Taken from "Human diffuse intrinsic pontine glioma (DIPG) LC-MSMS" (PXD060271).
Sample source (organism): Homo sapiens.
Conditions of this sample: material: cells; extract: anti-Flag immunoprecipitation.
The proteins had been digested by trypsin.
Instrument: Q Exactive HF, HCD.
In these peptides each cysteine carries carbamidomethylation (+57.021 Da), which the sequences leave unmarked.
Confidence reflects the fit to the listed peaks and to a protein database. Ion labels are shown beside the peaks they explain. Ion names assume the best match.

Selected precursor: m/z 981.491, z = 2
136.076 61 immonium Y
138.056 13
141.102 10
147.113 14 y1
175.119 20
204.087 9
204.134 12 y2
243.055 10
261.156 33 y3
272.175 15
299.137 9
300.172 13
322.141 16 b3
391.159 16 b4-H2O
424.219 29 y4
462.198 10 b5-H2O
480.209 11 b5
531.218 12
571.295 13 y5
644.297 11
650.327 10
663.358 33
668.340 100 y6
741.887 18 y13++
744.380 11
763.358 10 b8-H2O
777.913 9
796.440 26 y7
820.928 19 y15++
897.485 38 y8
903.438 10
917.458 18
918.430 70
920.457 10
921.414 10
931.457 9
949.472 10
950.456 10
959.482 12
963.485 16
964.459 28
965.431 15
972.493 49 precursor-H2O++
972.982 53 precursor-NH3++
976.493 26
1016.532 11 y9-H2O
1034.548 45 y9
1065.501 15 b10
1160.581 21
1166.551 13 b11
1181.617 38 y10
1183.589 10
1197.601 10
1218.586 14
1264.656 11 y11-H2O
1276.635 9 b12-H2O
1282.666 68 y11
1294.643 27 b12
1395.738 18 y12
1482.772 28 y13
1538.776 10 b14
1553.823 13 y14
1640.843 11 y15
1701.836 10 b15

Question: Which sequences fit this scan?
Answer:
* TGYSASITFHTKPFYGGK	99%

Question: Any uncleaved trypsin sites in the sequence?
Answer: No, none.

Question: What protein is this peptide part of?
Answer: Oxysterol-binding protein-related protein 11 (OSBPL11, Q9BXB4), residues 594 to 611.

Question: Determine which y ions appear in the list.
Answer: y1, y2, y3, y4, y5, y6, y7, y8, y9, y10, y11, y12, y13, y14 and y15.